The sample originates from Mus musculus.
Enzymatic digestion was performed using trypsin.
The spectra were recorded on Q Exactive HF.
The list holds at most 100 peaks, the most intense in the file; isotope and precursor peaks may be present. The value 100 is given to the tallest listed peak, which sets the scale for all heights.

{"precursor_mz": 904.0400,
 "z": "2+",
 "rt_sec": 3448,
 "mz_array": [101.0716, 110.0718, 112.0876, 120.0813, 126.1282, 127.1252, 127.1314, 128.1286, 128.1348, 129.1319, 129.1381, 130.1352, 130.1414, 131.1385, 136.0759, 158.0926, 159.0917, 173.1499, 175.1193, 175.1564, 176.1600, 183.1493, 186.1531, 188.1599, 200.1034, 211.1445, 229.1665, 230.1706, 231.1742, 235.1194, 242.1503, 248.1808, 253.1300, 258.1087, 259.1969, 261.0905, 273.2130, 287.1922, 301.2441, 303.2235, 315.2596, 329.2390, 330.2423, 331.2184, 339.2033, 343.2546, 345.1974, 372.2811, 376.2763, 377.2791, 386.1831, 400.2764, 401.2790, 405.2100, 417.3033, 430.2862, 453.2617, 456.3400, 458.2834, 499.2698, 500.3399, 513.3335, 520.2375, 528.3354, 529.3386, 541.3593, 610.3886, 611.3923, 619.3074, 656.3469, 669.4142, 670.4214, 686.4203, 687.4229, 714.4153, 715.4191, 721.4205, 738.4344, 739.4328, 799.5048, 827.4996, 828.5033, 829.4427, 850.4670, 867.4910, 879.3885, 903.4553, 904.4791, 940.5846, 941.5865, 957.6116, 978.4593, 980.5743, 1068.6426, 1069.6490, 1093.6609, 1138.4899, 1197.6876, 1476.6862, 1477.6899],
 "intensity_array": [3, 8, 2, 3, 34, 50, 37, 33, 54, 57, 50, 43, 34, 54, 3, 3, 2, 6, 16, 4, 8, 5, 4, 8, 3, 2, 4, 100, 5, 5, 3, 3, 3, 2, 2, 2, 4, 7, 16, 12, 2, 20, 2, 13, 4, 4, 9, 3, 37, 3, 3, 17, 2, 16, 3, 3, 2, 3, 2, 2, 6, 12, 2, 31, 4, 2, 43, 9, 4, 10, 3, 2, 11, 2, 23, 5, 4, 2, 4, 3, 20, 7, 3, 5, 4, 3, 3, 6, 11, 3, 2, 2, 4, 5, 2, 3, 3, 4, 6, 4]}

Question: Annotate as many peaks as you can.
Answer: 101.07: Imm-Q, 110.07: Imm-H, 126.13: reporter, 127.13: reporter, 127.13: reporter, 128.13: reporter, 128.13: reporter, 129.13: reporter, 129.14: reporter, 130.14: reporter, 130.14: reporter, 131.14: reporter, 159.09: Imm-W, 200.10: int. AQ, 230.17: tag ion, 231.17: tag ion isotope, 235.12: int. PH, 242.15: int. IQ, 258.11: int. QE, 301.24: a1, 329.24: b1, 330.24: b1 isotope, 372.28: a2, 376.28: y1, 377.28: y1 isotope, 386.18: int. AQW, 400.28: b2, 401.28: b2 isotope, 499.27: int. AQWL, 500.34: a3, 513.33: y2, 528.34: b3, 529.34: b3 isotope, 610.39: y3, 611.39: y3 isotope, 686.42: a4, 687.42: a4 isotope, 714.42: b4, 715.42: b4 isotope, 721.42: y4-H2O, 739.43: y4, 799.50: a5, 827.50: b5, 828.50: b5 isotope, 850.47: y5-NH3, 867.49: y5, 940.58: b6, 941.59: b6 isotope, 980.57: y6, 1068.64: b7, 1069.65: b7 isotope, 1093.66: y7, 1197.69: b8

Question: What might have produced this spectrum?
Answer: [TMT6plex]-VAQWLIQEPHK[TMT6plex]
Posterior probability: 0.99

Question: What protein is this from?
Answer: Adenosine kinase (Adk, P55264), residues 88 to 98.